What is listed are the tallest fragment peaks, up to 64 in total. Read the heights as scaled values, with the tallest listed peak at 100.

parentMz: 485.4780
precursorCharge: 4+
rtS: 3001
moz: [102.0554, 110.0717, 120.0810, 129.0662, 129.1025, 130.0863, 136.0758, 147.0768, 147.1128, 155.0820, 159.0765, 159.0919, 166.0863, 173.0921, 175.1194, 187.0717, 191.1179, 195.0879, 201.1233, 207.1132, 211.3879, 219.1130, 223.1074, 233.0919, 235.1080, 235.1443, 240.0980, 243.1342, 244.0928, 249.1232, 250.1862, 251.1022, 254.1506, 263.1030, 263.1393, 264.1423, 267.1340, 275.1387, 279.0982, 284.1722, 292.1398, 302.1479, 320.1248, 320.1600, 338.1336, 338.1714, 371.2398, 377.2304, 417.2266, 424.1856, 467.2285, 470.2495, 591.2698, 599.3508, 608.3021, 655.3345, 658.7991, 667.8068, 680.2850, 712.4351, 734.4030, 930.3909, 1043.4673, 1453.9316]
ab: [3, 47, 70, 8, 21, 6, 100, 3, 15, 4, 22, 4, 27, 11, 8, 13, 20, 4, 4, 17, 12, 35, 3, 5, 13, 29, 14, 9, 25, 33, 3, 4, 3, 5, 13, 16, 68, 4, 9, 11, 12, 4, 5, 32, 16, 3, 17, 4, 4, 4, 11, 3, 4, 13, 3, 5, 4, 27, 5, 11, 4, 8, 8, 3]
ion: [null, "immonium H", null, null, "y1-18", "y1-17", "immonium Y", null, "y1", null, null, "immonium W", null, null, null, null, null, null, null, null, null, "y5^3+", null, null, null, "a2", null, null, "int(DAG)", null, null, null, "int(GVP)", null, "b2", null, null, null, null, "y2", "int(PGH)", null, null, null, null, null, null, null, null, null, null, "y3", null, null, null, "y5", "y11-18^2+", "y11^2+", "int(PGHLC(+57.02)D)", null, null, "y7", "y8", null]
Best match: VYDAGVPGHLC(+57.02)DGQWHK (confident, 99%)
Modified residues: carbamidomethylation on C11; Elemental formula: C86H123N25O25S; Theoretical neutral mass: 1937.8843 Da; Mass error: -0.7 ppm; Bonds covered: 8 of 16; Organism: Homo sapiens; Residues whose order the peaks leave open: V1-Y2, D3-V6, P7-H9, C11-D12, G13-Q14

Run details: The sample derives from Homo sapiens. Recorded for this sample: material: brain microvessels; extract: tryptic peptides (FASP). The digesting enzyme was trypsin. Instrument = Q Exactive HF; fragmentation = HCD.